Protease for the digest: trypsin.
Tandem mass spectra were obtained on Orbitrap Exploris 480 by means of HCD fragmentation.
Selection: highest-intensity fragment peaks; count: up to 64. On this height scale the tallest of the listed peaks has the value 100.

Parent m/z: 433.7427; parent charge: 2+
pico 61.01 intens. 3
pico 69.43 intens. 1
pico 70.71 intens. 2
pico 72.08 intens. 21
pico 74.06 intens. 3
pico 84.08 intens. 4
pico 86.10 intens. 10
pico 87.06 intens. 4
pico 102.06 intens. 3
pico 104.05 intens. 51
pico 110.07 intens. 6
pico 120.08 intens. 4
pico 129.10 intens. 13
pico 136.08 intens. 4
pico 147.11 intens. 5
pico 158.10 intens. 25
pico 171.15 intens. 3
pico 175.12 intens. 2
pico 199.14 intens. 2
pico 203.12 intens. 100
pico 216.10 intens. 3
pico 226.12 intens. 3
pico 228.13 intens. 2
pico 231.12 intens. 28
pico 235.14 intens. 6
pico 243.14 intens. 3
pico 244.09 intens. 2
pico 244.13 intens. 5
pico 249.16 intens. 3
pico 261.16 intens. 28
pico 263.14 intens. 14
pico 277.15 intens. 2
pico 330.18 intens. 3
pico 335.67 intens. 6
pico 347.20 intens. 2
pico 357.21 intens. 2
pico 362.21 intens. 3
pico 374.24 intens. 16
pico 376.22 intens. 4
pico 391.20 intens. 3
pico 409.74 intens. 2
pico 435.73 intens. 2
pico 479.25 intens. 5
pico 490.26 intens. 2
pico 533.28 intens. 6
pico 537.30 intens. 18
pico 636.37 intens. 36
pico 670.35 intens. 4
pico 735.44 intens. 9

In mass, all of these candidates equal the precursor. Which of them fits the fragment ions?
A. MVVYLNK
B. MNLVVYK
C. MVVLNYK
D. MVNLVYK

A - MVVYLNK.

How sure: almost certain
Ions assigned: {"a2": 203.12, "imm M": 104.05, "y5": 636.37, "b2": 231.12, "y2": 261.16, "imm V": 72.08, "y4": 537.30, "y3": 374.24, "internal-VY": 263.14, "y1-H2O": 129.10, "imm L/I": 86.10, "y6": 735.44, "internal-VY-CO": 235.14, "y1": 147.11, "y2-NH3": 244.13, "internal-VYL": 376.22, "imm N": 87.06, "imm Y": 136.08, "imm K-NH3": 84.08, "internal-VVY": 362.21, "internal-YL-CO": 249.16, "y2-H2O": 243.14, "internal-VV-CO": 171.15, "b3": 330.18, "internal-YLN": 391.20, "internal-VV": 199.14, "internal-YL": 277.15, "y3-NH3": 357.21, "internal-VYLN": 490.26, "internal-LN": 228.13}